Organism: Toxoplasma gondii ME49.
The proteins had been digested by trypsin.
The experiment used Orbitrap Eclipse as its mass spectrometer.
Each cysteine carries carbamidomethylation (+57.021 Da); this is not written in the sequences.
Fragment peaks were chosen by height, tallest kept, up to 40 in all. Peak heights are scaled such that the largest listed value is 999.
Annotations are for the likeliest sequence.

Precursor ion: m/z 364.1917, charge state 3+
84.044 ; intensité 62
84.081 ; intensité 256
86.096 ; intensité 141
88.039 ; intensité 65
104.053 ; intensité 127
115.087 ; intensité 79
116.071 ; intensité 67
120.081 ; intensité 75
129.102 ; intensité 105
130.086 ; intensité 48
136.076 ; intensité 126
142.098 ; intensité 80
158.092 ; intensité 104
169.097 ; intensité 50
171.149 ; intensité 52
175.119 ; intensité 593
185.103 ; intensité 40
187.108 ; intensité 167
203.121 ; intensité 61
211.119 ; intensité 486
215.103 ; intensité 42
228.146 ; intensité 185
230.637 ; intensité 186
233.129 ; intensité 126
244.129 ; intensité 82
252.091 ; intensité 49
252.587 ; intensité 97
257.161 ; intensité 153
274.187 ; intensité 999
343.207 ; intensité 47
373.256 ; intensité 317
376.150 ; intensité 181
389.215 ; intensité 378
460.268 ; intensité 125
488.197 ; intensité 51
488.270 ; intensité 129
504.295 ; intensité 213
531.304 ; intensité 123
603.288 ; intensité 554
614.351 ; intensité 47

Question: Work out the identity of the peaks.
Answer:
84.044  imm E-H2O
84.081  imm K-NH3
88.039  imm D
104.053  imm M
158.092  y1-NH3
175.119  y1
244.129  b2
257.161  y2-NH3
274.187  y2
373.256  y3
488.197  b4
504.295  y4

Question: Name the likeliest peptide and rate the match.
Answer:
#1 KDDEVMVVR | 0.99